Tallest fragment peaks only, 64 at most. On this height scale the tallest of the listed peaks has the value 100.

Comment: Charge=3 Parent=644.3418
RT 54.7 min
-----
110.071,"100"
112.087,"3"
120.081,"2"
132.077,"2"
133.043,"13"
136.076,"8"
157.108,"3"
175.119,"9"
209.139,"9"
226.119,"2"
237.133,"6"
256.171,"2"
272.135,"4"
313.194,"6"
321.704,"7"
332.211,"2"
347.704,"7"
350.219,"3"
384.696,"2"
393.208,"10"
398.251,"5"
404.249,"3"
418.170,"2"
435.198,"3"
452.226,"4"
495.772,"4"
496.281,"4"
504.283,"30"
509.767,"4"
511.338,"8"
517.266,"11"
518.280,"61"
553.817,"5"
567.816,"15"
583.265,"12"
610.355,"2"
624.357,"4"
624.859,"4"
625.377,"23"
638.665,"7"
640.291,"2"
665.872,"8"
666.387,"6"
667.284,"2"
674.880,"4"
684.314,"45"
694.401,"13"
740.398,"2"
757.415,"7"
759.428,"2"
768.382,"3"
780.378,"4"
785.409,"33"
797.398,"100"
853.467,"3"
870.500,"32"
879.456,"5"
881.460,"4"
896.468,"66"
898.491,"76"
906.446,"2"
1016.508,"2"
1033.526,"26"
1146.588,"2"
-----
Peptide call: RQLLNC(+57.02)LHVITMYNR (0.99)
Mods: carbamidomethylation on C6; Calculated mass: 1930.0029 Da; Share of listed intensity explained: 88%; Cleavages seen: 11 of 14; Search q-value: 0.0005; Order not shown by the fragments: R1-L3, Y13-N14
Marked peaks: 110.071 -> H immonium, 112.087 -> R-NH3 immonium, 133.043 -> C(cam) immonium, 136.076 -> Y immonium, 157.108 -> y(1)-H2O+, 175.119 -> y(1)+, 209.139 -> int(HV-CO), 237.133 -> int(HV), 256.171 -> b(4)++, 272.135 -> y(2)-NH3+, 313.194 -> b(5)++, 350.219 -> int(LHV), 384.696 -> b(6)-NH3++, 393.208 -> b(6)++, 398.251 -> b(3)+, 435.198 -> y(3)-NH3+, 452.226 -> y(3)+, 509.767 -> b(8)-NH3++, 511.338 -> b(4)+, 517.266 -> y(8)++, 518.280 -> b(8)++, 567.816 -> b(9)++, 583.265 -> y(4)+, 624.357 -> b(10)++, 624.859 -> b(10)++ isotope, 625.377 -> b(5)+, 638.665 -> precursor-NH3+++, 665.872 -> b(11)-H2O++, 667.284 -> y(5)-NH3+, 674.880 -> b(11)++, 684.314 -> y(5)+, 740.398 -> b(12)++, 757.415 -> a(6)+, 768.382 -> b(6)-NH3+, 780.378 -> y(6)-NH3+, 785.409 -> b(6)+, 797.398 -> y(6)+, 870.500 -> a(7)+, 881.460 -> b(7)-NH3+, 896.468 -> y(7)+, 898.491 -> b(7)+, 1016.508 -> y(8)-NH3+, 1033.526 -> y(8)+

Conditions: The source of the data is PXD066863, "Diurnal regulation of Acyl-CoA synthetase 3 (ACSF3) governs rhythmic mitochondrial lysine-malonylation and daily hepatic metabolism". Organism(s): Mus musculus. Experimental condition: material: liver; genotype: Acsf3 knockdown (sh-Acsf3); time: 21 hour; extract: anti-malonyl-lysine antibody enrichment; spike-in: heavy SILAC liver reference mix. The digest was prepared with trypsin. Run on Orbitrap Exploris 480, fragmented with HCD.